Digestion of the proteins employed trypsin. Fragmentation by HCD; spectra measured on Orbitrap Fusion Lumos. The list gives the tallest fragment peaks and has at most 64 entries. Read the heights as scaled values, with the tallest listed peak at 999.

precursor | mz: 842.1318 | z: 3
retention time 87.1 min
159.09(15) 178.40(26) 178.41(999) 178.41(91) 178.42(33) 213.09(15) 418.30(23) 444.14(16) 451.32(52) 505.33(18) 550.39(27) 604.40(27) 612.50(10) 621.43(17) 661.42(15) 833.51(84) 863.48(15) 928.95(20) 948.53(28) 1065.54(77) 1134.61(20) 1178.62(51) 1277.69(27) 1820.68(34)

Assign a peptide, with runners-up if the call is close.
[+304.2071]-ISVGSDSDLVIWDPDAVK[+304.2071]
Match confidence: 99%

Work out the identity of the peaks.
{"y1": 451.32, "y2": 550.39, "y3": 621.43, "y5": 833.51, "y6": 948.53, "y7": 1134.61, "b1": 418.30, "b2": 505.33, "b3": 604.40, "b4": 661.42, "b6": 863.48, "b8": 1065.54, "b9": 1178.62, "b10": 1277.69, "immonium W": 159.09}

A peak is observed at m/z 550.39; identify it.
m/z 550.39 corresponds to y2, i.e. the last 2 residues (VK), charge 1+.